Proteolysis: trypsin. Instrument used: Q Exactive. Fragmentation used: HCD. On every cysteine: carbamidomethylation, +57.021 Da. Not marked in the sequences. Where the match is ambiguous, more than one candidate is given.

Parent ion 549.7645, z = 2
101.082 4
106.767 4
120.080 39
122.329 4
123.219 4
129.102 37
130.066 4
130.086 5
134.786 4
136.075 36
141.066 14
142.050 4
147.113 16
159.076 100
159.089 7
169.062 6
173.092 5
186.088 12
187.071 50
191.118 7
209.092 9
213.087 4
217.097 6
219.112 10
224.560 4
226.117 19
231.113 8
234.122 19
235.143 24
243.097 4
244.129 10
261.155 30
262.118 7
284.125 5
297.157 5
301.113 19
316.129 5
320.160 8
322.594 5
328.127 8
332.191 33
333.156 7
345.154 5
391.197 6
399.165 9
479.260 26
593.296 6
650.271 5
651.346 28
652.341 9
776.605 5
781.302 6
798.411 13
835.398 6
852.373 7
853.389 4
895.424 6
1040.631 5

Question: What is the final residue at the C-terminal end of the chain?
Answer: K, that is, lysine.

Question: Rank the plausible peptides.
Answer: DANFTAFANK (99%)

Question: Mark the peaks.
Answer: 159.076 [a2], 187.071 [b2], 120.080 [Imm-F], 129.102 [y1-18], 332.191 [y3], 261.155 [y2], 651.346 [y6], 479.260 [y4], 301.113 [b3], 234.122 [int NF-28], 147.113 [y1], 798.411 [y7], 186.088 [int AN], 244.129 [y2-17], 219.112 [int AF], 320.160 [int FTA], 333.156 [int ANF], 191.118 [int AF-28], 262.118 [int NF], 391.197 [y7-17^2], 169.062 [b2-18], 895.424 [y8-17], 173.092 [int TA], 130.086 [y1-17]

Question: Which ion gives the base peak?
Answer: Identity of m/z 159.076: a2 - the first 2 residues (DA), charge 1+, minus CO.

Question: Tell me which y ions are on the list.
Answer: y1, y2, y3, y4, y6 and y7.

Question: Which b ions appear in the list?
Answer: b2 and b3.

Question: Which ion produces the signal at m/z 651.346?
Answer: The peak at m/z 651.346 belongs to y6, i.e. the last 6 residues (TAFANK), charge 1+.